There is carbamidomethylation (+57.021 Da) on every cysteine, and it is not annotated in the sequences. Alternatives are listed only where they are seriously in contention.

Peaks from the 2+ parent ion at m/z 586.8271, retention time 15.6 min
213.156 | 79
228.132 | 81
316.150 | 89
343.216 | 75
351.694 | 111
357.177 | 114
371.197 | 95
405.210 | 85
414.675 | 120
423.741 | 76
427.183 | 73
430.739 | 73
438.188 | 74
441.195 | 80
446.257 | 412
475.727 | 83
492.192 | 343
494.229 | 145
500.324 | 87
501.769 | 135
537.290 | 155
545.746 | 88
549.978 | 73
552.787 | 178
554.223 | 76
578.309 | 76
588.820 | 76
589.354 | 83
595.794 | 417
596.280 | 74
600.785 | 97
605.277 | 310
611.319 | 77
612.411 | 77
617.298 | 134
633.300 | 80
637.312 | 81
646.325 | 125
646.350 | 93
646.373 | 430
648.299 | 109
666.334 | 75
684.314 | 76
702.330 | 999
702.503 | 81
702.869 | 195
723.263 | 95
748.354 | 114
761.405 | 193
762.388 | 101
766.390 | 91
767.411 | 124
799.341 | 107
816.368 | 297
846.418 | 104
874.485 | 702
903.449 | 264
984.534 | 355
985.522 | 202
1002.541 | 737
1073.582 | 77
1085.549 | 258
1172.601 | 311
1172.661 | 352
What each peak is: internal LDS 316.150, internal QLD 357.177, y4 446.257, y9++ 501.769, y10++ 537.290, prec-NH3++ 578.309, y6 646.373, y7 761.405, y8 874.485, y9-H2O 984.534, y9-NH3 985.522, y9 1002.541, y10 1073.582
First choice: VAQLDSIALDK
Match probability: 0.99
Chemical formula: C51H89N13O18
Theoretical neutral mass: 1171.6449 Da
Precursor mass error: -4.4 ppm
Intensity explained: 33%
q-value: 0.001
From protein: Peroxisomal biogenesis factor 2 (PEX2, P32800)
Position in protein: 4-14
Protein's organism: Saccharomyces cerevisiae
Residues the ladder does not order: S6-I7, A8-K11

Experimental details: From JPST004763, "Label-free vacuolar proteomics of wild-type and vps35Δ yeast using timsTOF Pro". Sample from Saccharomyces cerevisiae. Recorded for this sample: strain: BY4741; material: isolated vacuoles; genotype: vps35 deletion; time: stationary phase. Digest: trypsin. Mass spectrometer: timsTOF Pro.